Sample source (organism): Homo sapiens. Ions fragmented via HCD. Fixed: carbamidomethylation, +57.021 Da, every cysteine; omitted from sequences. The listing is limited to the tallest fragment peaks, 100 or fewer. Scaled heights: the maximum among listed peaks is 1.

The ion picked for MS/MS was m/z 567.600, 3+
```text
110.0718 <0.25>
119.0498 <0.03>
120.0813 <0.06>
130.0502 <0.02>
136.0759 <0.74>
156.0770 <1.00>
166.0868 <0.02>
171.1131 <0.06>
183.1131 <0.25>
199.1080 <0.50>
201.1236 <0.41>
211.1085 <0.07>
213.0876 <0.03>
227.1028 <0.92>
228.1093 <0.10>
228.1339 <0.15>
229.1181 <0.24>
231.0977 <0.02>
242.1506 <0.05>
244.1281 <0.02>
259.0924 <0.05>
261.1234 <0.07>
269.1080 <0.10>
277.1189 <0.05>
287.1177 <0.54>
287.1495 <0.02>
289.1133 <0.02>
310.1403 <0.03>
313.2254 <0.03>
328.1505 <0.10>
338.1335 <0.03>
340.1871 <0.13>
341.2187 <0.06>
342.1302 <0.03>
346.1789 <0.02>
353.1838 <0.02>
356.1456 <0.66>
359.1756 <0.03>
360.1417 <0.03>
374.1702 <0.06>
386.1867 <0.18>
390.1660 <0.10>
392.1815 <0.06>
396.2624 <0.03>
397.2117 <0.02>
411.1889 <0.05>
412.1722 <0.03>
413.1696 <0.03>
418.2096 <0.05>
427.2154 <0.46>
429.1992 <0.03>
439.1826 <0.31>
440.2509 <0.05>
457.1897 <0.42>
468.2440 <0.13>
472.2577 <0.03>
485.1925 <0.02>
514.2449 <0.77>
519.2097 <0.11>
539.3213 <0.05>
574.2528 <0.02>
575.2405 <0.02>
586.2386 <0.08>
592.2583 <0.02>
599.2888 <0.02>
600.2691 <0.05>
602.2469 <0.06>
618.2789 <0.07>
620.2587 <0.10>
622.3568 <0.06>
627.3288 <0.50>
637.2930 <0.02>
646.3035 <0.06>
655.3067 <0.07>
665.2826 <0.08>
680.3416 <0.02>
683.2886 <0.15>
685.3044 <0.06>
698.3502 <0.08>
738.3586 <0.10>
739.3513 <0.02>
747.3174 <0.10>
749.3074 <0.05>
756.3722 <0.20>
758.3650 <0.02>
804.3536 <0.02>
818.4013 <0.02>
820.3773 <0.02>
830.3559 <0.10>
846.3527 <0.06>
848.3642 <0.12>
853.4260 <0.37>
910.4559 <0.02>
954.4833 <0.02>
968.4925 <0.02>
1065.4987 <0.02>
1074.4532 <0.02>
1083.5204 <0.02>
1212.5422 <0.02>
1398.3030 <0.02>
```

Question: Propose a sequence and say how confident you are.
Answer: EVYPEETPELGAVMH
Estimated confidence: 99%

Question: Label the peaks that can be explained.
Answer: {"y1": 156.0770, "y2": 287.1177, "y3": 386.1867, "y5": 514.2449, "y6": 627.3288, "y7": 756.3722, "y8": 853.4260, "y8(2+)": 427.2154, "y9": 954.4833, "y10": 1083.5204, "y12(2+)": 655.3067, "b2": 229.1181, "b3": 392.1815, "b5": 618.2789, "b6": 747.3174, "b7": 848.3642, "b9": 1074.4532, "y2-H2O": 269.1080, "y7-H2O": 738.3586, "y8-H2O(2+)": 418.2096, "y10-H2O": 1065.4987, "y12-H2O(2+)": 646.3035, "b2-H2O": 211.1085, "b3-H2O": 374.1702, "b5-H2O": 600.2691, "b7-H2O": 830.3559, "a2": 201.1236, "a7": 820.3773, "internal LG": 171.1131, "internal TP": 199.1080, "internal ET-H2O": 213.0876, "internal PE": 227.1028, "internal GAV": 228.1339, "internal ET": 231.0977, "internal LGA": 242.1506, "internal EE": 259.0924, "internal YP": 261.1234, "internal ETP-H2O": 310.1403, "internal ETP": 328.1505, "internal PEE-H2O": 338.1335, "internal PEL": 340.1871, "internal LGAV": 341.2187, "internal EET-H2O": 342.1302, "internal PEE": 356.1456, "internal GAVM": 359.1756, "internal EET": 360.1417, "internal YPE": 390.1660, "internal PELG": 397.2117, "internal PEET": 457.1897, "internal PELGA": 468.2440, "internal YPEE": 519.2097, "internal PEETPE": 683.2886, "imm H": 110.0718, "imm Y": 136.0759}

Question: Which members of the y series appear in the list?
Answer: y1, y2, y3, y5, y6, y7, y8, y9, y10 and y12.